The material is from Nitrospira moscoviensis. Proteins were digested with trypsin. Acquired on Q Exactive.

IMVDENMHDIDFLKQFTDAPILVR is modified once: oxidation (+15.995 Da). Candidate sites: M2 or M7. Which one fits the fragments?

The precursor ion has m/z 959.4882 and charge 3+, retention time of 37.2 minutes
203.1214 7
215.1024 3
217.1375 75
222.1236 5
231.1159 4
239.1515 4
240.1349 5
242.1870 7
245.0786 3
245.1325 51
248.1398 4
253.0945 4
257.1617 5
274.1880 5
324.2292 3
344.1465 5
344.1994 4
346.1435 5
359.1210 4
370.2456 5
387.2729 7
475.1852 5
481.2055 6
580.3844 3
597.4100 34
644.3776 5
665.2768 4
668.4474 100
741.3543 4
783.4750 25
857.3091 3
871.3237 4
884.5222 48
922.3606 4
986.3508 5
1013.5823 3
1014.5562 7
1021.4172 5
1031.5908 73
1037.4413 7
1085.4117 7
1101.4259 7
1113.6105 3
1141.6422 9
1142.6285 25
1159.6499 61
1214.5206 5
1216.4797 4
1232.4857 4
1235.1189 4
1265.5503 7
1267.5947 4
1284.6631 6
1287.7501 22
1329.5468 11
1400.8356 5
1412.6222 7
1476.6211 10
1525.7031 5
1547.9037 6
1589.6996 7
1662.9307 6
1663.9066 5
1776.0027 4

The modification is assigned to M7: IMVDENM(+15.99)HDIDFLKQFTDAPILVR. On the basis of b2 at 245.1325 and b3 at 344.1994, the site that fits is M7, not M2.

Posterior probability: 99%
Labelled peaks: y6 668.4474 | a2 217.1375 | y9 1031.5908 | y10 1159.6499 | b2 245.1325 | y8 884.5222 | y5 597.4100 | y7 783.4750 | y10-NH3 1142.6285 | y11 1287.7501 | b11 1329.5468 | b12 1476.6211 | y10-H2O 1141.6422 | b9 1101.4259 | b11-CH4SO 1265.5503 | b12-CH4SO 1412.6222 | internal LK 242.1870 | b13 1589.6996 | y3 387.2729 | y17^2 1014.5562 | b9-CH4SO 1037.4413 | internal MV-CO 203.1214 | y13 1547.9037 | y14 1662.9307 | internal HDID 481.2055 | y12 1400.8356 | b13-CH4SO 1525.7031 | y11^2 644.3776 | y2-NH3 257.1617 | y3-NH3 370.2456 | y2 274.1880 | internal MVDE 475.1852 | internal VDE 344.1465 | b10 1214.5206 | internal MVD 346.1435 | internal MV 231.1159 | b11^2 665.2768 | internal HD 253.0945 | b3 344.1994 | internal DEN 359.1210 | y15 1776.0027 | internal DE 245.0786 | internal PIL 324.2292 | y5-NH3 580.3844 | internal VD 215.1024 | y9-H2O 1013.5823